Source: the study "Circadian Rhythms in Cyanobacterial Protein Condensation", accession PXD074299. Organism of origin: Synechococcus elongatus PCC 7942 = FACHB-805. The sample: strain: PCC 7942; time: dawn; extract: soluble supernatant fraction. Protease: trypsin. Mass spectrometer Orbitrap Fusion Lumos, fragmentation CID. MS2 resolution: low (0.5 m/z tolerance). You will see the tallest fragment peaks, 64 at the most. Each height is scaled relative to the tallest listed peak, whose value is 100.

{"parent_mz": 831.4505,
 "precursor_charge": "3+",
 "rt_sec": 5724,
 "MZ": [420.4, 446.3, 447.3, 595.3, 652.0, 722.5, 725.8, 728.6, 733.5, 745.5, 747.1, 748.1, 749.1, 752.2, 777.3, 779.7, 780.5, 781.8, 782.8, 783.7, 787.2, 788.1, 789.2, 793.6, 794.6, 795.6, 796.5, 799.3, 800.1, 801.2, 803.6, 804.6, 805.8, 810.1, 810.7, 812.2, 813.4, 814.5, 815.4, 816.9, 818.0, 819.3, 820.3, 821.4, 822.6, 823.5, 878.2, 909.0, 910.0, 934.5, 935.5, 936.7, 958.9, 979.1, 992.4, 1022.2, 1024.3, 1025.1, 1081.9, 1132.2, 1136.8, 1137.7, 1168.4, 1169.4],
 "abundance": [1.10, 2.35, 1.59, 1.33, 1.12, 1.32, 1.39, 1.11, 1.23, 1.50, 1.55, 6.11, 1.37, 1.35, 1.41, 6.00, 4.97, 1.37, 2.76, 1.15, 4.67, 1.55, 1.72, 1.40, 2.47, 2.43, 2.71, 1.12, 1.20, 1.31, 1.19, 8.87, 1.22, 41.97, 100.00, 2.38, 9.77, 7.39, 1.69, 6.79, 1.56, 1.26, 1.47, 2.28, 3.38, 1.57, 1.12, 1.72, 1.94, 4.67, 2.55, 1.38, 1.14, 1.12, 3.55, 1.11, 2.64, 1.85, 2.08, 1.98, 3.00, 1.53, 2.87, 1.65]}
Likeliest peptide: [TMT6plex]-TGLM[Oxidation]VRPSNLEDIFVELTGR
How sure: 0.90
PTMs: a TMT 6/10/11-plex tag on the N-terminus and oxidation on M4
Calculated mass: 2491.3307 Da
Precursor error: -0.4 ppm
Backbone bonds with an ion: 3 of 19
Protein match: ATPase (sek0043, Q8GMQ4)
Location: 260-279
Organism: Synechococcus elongatus
Neutral mass: 2491.330 Da
Residues whose order the peaks leave open: T1-D12, F14-E16, L17-R20
Fragment assignments: y4 at 446.3 | y7 +FVE at 821.4 | y8 +I at 934.5 | b16^2 at 1024.3 | y7-NH3 at 804.6 | y7-NH3 iso1 at 805.8 | y8 iso1 at 935.5